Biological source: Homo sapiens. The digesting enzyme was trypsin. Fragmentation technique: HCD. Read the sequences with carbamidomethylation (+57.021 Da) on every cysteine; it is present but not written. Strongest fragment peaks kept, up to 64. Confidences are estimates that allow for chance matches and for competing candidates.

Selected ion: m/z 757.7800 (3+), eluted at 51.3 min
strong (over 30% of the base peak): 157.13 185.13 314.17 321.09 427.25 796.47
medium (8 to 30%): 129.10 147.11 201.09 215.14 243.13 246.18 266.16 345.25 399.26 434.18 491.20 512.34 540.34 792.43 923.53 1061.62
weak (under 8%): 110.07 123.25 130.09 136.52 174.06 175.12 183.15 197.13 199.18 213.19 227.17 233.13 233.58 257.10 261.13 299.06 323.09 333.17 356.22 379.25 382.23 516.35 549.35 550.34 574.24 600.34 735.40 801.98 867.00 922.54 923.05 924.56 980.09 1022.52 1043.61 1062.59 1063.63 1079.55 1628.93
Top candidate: IAELLENVTLIHKPVSLQPR via the M+1 peak - 90%
Mods: none; Chemical formula: C103H176N28O29; Theoretical neutral mass: 2269.3158 Da; Backbone bonds with an ion: 9 of 19; Source protein: Ubiquitin carboxyl-terminal hydrolase 10 (USP10, Q14694); Position in protein: 396-415
Peak assignments: 314.17 (b3) | 185.13 (b2) | 796.47 (y7) | 157.13 (a2) | 427.25 (b4) | 243.13 (internal-EL) | 1061.62 (y9) | 201.09 (internal-AE) | 399.26 (a4) | 512.34 (a5) | 540.34 (b5) | 215.14 (internal-TL) | 266.16 (internal-HK) | 356.22 (internal-ELL) | 924.56 (y8) | 922.54 (y16 2+) | 227.17 (internal-LL) | 1043.61 (y18 2+) | 600.34 (y5) | 199.18 (internal-LL-CO) | 197.13 (internal-PV) | 379.25 (internal-IHK) | 175.12 (y1) | 110.07 (H immonium)